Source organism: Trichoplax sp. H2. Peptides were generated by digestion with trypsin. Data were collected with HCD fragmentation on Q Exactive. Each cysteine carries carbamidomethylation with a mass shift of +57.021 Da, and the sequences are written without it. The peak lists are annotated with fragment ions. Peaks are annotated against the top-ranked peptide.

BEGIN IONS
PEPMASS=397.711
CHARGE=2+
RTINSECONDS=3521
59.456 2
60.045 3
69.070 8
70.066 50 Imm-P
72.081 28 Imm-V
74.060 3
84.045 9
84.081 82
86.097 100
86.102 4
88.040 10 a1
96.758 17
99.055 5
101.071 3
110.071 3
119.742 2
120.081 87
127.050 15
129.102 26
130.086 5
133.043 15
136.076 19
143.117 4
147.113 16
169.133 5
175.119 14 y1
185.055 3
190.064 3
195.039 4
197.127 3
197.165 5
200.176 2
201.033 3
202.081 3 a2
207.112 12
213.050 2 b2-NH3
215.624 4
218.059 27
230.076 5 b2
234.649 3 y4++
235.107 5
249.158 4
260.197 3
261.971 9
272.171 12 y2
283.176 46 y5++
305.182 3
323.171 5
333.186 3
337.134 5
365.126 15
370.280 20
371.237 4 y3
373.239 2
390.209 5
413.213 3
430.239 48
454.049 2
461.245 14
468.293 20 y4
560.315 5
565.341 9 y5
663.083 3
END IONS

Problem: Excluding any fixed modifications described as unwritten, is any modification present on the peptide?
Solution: No modifications to list.

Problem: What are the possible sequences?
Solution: DNPPVPR
Certainty: fairly high

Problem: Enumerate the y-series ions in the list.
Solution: y1, y2, y3, y4 and y5.